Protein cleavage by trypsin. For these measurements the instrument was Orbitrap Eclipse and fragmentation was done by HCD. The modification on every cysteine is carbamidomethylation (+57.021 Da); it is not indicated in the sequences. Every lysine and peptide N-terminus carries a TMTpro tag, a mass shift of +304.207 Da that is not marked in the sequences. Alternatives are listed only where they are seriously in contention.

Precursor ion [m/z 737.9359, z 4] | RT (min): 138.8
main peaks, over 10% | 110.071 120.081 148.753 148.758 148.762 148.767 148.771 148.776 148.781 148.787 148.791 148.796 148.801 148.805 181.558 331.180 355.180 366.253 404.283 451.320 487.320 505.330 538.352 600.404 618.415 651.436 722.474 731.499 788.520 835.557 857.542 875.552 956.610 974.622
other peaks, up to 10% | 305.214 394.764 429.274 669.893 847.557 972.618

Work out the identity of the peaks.
451.320 [y(1) +K], 538.352 [y(2) +S], 651.436 [y(3) +I], 722.474 [y(4) +A], 835.557 [y(5) +L], 972.618 [y(6) +H], 669.893 [y(9)²⁺ +HTQ], 404.283 [b(1) +V], 505.330 [b(2) +T], 618.415 [b(3) +L], 731.499 [b(4) +L], 788.520 [b(5) +G], 875.552 [b(6) +S], 974.622 [b(7) +V], 487.320 [b(2)-H2O], 600.404 [b(3)-H2O], 857.542 [b(6)-H2O], 956.610 [b(7)-H2O], 847.557 [a(6)], 110.071 [imm. H], 120.081 [imm. F], 305.214 [whole tag]

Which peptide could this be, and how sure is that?
VTLLGSVIFTFQHTQHLAISK
How sure: 99%

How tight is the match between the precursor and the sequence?
The computed m/z is 737.9359; the error is therefore 0.0 ppm.

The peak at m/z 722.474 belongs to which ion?
The identity of the m/z 722.474 peak is y(4): the last 4 residues (AISK), charge 1+.

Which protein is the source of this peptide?
Trimeric intracellular cation channel type B (TMEM38B, Q9NVV0), residues 185 to 205.